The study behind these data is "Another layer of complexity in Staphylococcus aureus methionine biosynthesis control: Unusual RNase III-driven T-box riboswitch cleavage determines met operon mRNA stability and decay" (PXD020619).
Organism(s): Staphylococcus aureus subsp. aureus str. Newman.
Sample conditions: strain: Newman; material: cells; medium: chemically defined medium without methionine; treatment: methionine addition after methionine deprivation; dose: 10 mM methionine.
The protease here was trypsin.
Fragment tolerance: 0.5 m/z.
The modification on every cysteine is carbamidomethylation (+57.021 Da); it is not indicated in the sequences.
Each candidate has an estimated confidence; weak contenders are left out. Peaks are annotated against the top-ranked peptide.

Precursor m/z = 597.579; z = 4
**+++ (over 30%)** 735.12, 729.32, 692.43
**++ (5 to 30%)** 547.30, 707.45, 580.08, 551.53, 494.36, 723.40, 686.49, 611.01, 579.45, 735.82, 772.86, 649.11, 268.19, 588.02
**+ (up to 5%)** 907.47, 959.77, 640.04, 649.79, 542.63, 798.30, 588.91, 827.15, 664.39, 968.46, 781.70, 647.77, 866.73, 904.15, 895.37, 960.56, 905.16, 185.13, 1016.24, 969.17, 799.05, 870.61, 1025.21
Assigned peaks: y2 (268.19), y10(2+) (580.08), y11(2+) (647.77), y14(2+) (798.30), y15(2+) (866.73), y18(3+) (692.43), y20(3+) (772.86), b2 (185.13), b8 (907.47), b10(2+) (547.30), b15(2+) (827.15), b15(3+) (551.53), b19(3+) (707.45), y18-18(3+) (686.49), y19-18(3+) (729.32), y4-18 or y13(3+) (494.36), y19(3+) or y6 (735.12)
Putative peptide: ALQEDVK[Label:13C(6)15N(2)]DGEK[Label:13C(6)15N(2)]PVNLSK[Label:13C(6)15N(2)]DEIK[Label:13C(6)15N(2)] (secure)
PTMs: a heavy SILAC label on K7, a heavy SILAC label on K11, a heavy SILAC label on K17 and a heavy SILAC label on K21 | Molecular formula: C77[13C]24H171N19[15N]8O37 | Cleavages seen: 10 of 20 | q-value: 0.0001 | Species: Staphylococcus aureus | Order taken from the database: E4-V6, G9-E10, P12-L15, S16-E19, I20-K21